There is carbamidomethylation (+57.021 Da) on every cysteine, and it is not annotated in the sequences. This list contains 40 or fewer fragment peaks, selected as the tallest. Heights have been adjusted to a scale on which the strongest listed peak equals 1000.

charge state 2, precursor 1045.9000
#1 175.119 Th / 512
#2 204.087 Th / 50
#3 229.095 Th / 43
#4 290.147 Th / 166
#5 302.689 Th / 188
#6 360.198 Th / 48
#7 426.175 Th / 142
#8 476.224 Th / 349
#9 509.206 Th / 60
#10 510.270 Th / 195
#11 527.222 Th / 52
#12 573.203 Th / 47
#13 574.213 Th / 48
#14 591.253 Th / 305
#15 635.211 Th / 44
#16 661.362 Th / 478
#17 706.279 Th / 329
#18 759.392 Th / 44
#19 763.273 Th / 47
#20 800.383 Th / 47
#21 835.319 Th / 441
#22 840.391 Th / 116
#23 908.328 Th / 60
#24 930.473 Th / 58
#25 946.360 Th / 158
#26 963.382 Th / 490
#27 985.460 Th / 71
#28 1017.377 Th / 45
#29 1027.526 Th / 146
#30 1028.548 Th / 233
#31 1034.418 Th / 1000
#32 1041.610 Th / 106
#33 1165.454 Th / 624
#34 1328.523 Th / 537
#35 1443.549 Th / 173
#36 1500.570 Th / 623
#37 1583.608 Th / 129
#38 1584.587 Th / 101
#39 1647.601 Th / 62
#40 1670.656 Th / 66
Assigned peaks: y1 = 175.119, y2 = 290.147, y3 = 476.224, y4 = 591.253, y5 = 706.279, y6 = 835.319, y7 = 963.382, y8 = 1034.418, y9 = 1165.454, y10 = 1328.523, y11 = 1443.549, y12 = 1500.570, y13 = 1647.601, y19(2+) = 1017.377, b10 = 763.273, y7-NH3 = 946.360, y13-CH4SO = 1583.608, b7-H2O = 426.175, b8-CH4SO = 527.222, b8-H2O = 573.203, b11-H2O = 908.328, internal GGGG = 229.095
ID: GAGGGGSM(ox)GDYMAQEDDWDR - 99%
Mods: oxidation on M8 | Molecular formula: C83H119N25O35S2 | Theoretical neutral mass: 2089.7742 Da | Intensity explained: 75% | Measured neutral mass: 2089.785 Da | Order not fixed by the main ion series: A2-S7

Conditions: Sampled organism(s): Homo sapiens. Experimental condition: strain: OVISE; material: cultured cells; genotype: ARID1A mutant with tet-inducible wild-type ARID1A; treatment: doxycycline (ARID1A induction); dose: 1 µg/ml; time: 96 h; medium: RPMI 1640 with 10% fetal calf serum. Fragmentation technique: HCD.